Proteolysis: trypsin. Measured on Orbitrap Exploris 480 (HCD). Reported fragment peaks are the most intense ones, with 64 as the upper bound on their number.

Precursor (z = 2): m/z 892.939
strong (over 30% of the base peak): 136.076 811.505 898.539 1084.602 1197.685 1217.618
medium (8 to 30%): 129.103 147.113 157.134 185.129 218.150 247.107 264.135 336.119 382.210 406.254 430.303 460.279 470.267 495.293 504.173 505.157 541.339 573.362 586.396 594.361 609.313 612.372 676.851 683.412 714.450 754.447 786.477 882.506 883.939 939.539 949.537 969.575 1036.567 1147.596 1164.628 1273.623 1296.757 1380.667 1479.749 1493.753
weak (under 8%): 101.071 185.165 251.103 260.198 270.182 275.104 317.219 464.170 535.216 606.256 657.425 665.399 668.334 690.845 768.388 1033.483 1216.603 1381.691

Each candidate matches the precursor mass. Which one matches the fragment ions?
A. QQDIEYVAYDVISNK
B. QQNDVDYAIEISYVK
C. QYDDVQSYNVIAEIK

It is C, QYDDVQSYNVIAEIK.

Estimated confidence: very high, 99%
Marked peaks: {"a1": 101.071, "y1-18": 129.103, "imm. Y": 136.076, "y1": 147.113, "y2": 260.198, "a2": 264.135, "b2-17": 275.104, "y4": 460.279, "b4-18": 504.173, "b4-17": 505.157, "y5": 573.362, "y7": 786.477, "precursor-18(2+)": 883.939, "y8": 949.537, "y9": 1036.567, "y10-17": 1147.596, "y10": 1164.628, "y13": 1493.753}